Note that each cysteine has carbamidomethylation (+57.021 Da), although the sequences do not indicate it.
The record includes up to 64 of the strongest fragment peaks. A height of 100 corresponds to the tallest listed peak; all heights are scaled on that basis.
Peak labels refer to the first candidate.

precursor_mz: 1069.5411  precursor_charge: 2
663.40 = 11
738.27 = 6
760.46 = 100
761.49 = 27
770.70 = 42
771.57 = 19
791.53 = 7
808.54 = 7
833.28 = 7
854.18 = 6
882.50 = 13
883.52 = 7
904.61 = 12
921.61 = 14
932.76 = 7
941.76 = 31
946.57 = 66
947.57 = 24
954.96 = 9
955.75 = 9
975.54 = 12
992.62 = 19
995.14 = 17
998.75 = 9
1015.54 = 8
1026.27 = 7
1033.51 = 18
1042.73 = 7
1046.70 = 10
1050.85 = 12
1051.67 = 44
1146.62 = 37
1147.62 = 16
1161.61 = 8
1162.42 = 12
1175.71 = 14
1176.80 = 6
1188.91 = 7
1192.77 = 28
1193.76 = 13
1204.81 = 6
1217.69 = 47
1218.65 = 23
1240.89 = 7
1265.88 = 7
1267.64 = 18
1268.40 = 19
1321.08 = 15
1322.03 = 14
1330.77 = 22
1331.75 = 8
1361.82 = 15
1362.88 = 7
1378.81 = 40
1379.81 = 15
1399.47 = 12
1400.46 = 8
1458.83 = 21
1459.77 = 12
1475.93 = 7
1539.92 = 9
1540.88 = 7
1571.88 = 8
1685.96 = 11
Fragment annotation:
  760.46 y6
  946.57 y7
  1217.69 y10
  1378.81 b13
  1146.62 y9
  941.76 y16 2+
  1192.77 b12
  761.49 y6 isotope
  947.57 y7 isotope
  1218.65 y10 isotope
  1330.77 y11
  1458.83 y12
  992.62 b10
  1147.62 y9 isotope
  1361.82 b13-NH3
  1379.81 b13 isotope
  921.61 b9
  1175.71 b12-NH3
  1193.76 b12 isotope
  904.61 b9-NH3
  975.54 b10-NH3
  1459.77 y12 isotope
  1685.96 y14
  663.40 y5 or b7-NH3
  1046.70 b11-NH3
  998.75 y17 2+
  1571.88 y13
  1331.75 y11 isotope
  1362.88 b13-NH3 isotope
  1475.93 b14
  932.76 y16-H2O 2+
  808.54 b8
  791.53 b8-NH3
  1176.80 b12-NH3 isotope
Proposed sequence: AANPVNLQIAAEWPSWQSR (99%)
Chemical formula: C96H144N28O28; Bonds covered: 11 of 18; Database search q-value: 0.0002; From protein: Low-CO2 inducible protein LCIC (LciC, Q75NZ1); Protein positions: 392-410; Organism: Chlamydomonas reinhardtii

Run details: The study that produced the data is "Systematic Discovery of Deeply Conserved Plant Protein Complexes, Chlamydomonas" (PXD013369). Source species: Chlamydomonas reinhardtii. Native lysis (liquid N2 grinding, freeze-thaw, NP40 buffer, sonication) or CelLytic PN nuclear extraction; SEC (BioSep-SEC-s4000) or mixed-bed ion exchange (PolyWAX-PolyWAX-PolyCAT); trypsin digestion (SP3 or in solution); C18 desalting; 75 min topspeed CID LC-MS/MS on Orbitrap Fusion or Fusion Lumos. Protein digestion was performed with trypsin. Low-resolution MS/MS; allow 0.5 m/z on fragment masses.